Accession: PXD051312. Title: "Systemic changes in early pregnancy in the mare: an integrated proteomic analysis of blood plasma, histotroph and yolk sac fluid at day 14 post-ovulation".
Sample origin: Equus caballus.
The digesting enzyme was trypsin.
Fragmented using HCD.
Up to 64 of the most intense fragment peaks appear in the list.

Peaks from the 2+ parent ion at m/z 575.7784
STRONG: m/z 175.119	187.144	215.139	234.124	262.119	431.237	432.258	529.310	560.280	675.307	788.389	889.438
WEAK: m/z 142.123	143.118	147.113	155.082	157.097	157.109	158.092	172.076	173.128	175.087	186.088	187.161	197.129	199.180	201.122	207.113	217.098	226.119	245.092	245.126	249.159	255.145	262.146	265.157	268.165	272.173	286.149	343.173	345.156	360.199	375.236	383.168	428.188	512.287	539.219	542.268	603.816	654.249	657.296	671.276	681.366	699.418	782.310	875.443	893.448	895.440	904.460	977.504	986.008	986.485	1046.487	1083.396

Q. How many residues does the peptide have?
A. The peptide has 10 residues.

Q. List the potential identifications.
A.
* NFTLDEAGQR (99%)

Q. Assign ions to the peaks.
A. y1-H2O = 157.109, y1-NH3 = 158.092, y1 = 175.119, internal GQ = 186.088, internal TL-CO = 187.144, internal TL-H2O = 197.129, internal TL = 215.139, a2 = 234.124, b2-NH3 = 245.092, b2 = 262.119, y2-NH3 = 286.149, y3-NH3 = 343.173, b3-H2O = 345.156, y3 = 360.199, y4 = 431.237, y5-H2O = 542.268, y5 = 560.280, y6-H2O = 657.296, y6 = 675.307, y7 = 788.389, y8 = 889.438
Further peaks fit a co-eluting peptide: SADHQDQEDGIPGLSR [z=3] - y3 = 375.236, y4 = 432.258, y5 = 529.310, b5 = 539.219, b6 = 654.249, y7 = 699.418, b7 = 782.310, b10 = 1083.396